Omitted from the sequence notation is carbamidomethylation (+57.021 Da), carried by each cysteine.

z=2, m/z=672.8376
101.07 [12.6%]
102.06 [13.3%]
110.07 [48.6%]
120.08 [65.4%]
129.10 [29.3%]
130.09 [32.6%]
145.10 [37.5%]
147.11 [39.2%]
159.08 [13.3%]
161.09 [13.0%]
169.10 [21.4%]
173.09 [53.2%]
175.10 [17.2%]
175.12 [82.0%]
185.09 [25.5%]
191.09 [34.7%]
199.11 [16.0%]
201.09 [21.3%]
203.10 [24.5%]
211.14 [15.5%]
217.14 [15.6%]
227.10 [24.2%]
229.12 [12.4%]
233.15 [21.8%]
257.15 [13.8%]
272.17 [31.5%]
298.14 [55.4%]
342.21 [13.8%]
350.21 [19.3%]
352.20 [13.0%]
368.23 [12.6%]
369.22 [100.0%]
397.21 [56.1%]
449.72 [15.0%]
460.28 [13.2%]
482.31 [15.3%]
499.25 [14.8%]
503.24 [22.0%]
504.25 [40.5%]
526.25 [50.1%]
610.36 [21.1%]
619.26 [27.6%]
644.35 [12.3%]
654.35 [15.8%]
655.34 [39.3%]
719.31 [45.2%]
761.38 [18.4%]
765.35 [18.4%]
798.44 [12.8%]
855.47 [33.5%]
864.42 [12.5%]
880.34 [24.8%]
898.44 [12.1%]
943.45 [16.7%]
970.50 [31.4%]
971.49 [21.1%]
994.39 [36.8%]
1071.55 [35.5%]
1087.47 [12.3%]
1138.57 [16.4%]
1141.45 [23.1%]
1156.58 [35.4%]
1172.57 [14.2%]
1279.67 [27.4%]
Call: TATTDGSTGALPPR
ID confidence: fairly confident, 90%
Modified residues: none | Molecular formula: C55H93N17O22 | Calculated monoisotopic mass: 1343.6681 Da | Backbone bonds with an ion: 10 of 13 | From protein: Squalene--hopene cyclase (shc1, A0ABY3YUN0) | Location: 2-15 | Species: Streptomyces rimosus
Fragment assignments:
- y3, 369.22
- y1, 175.12
- b2, 173.09
- a2, 145.10
- y11, 1071.55
- y9, 855.47
- y2, 272.17
- y10, 970.50
- y6, 610.36
- y4, 482.31
- y12, 1172.57
- y3-NH3, 352.20
- y8, 798.44

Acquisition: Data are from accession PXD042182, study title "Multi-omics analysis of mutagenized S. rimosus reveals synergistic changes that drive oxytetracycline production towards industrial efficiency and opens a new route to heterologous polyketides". The biological material was derived from Streptomyces rimosus subsp. rimosus. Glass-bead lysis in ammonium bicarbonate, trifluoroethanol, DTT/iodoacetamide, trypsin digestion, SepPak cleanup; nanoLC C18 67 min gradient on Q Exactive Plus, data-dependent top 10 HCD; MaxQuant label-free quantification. Sample details: material: cells. Enzyme used for proteolysis: trypsin. Multiply charged fragments may be listed at their singly charged m/z, since the data were charge-deconvoluted.